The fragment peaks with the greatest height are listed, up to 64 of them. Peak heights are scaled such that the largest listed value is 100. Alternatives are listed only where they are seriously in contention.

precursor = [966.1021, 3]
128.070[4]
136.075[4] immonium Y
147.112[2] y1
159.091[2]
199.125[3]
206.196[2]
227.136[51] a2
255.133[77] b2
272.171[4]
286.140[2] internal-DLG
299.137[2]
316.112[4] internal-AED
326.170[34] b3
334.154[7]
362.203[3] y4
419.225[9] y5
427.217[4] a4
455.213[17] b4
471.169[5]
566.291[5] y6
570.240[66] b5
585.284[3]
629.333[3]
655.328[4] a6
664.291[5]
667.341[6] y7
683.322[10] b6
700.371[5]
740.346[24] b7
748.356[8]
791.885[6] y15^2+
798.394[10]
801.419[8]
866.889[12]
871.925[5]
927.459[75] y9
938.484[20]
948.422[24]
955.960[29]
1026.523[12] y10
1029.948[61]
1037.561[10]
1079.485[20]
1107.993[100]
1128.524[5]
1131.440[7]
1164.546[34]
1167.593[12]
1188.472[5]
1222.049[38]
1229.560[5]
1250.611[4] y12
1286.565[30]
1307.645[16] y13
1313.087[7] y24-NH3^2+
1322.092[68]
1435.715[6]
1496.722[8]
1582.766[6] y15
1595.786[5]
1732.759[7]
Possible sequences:
1. (+26)-VEAEDLGVYYC(mmts)FQGSHVPYTFGGGTK: strong, 90%
Calculated monoisotopic mass: 2895.2884 Da
Precursor error: -1.4 ppm
Measured neutral mass: 2895.284 Da

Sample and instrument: Enzymatic digestion was performed using trypsin. The instrument used was LTQ Orbitrap Elite.